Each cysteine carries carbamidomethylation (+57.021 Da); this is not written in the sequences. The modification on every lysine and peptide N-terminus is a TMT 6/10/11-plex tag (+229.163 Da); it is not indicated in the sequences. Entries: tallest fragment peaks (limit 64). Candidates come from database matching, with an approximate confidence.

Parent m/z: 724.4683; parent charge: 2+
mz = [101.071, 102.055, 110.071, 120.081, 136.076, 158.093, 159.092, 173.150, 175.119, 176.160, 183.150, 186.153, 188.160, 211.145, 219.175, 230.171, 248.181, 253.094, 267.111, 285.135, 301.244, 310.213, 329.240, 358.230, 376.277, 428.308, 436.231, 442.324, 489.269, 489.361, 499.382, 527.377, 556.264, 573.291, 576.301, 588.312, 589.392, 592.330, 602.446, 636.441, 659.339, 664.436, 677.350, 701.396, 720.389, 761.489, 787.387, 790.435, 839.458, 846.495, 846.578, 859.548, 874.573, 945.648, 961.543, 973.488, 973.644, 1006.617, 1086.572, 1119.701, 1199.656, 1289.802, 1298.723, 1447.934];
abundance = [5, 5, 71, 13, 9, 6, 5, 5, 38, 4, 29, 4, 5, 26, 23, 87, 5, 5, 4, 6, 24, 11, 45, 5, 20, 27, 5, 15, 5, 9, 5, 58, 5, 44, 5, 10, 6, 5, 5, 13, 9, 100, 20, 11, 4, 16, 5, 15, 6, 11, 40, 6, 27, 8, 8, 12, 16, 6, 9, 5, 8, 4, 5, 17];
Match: VLFGAEILK
Probability: 99%
Chemical formula: C64[13C]8H120N12[15N]2O16; Precursor mass error: +0.3 ppm; Cleavages seen: 6 of 8; From protein: Transaldolase (TALDO1, P37837); Protein positions: 89-97; Peptide ends: one end was not made by the enzyme
Peak identities:
102.055: imm(E)
120.081: imm(F)
230.171: cleaved tag
301.244: a1
329.240: b1
376.277: y1
442.324: b2
489.361: y2
589.392: b3
602.446: y3
846.495: b6
859.548: y6
1006.617: y7
1119.701: y8
1447.934: precursor

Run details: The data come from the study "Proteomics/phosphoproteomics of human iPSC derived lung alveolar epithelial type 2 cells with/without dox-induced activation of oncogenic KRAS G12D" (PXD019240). Source organism: Homo sapiens. Recorded for this sample: strain: iPSC line with NKX2-1 GFP and SFTPC tdTomato reporters; material: iPSC-derived alveolar epithelial type 2 cells; genotype: doxycycline-inducible KRAS G12D in AAVS1; extract: whole proteome; tmt mix: doxycycline vs vehicle. Cleaved with trypsin. Note that the instrument was Q Exactive HF-X. Multiply charged fragments may be listed at their singly charged m/z, since the data were charge-deconvoluted.